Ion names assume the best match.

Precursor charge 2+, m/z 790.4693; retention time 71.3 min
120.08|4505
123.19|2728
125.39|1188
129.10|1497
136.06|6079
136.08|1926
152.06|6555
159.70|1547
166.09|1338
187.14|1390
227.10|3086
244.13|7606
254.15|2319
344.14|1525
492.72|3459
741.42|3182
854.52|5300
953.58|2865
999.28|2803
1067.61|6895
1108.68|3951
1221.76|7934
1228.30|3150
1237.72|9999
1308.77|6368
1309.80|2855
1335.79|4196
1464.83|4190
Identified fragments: 1237.72 = y11, 1221.76 = b12, 1067.61 = y9, 1308.77 = y12, 854.52 = y7, 1335.79 = b13, 1464.83 = b14, 1108.68 = b11, 741.42 = y6, 227.10 = y2-H2O, 953.58 = y8, 254.15 = b3-H2O
Possible sequences:
1. GTIAGLNVLRIINEP, 99%
Modified residues: none
Molecular formula: C70H122N20O21
Theoretical neutral mass: 1578.9093 Da
Error: +9.3 ppm
Bonds covered: 10 of 14
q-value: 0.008
From protein: Heat shock cognate 71 kDa protein (HSPA8, P11142)
Protein's organism: Homo sapiens
Order taken from the database: G1-I3, G5-L6, R10-I11

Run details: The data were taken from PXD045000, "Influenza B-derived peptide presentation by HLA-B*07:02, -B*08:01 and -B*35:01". Species of origin: Homo sapiens. Sample conditions: strain: C1R.B*35:01; material: B-lymphoblastoid cells; genotype: transfected with HLA-B*35:01; treatment: uninfected; extract: HLA class I peptides immunopurified with W6/32 antibody; fraction: pool 3. Protease: none. The instrument used was Q Exactive.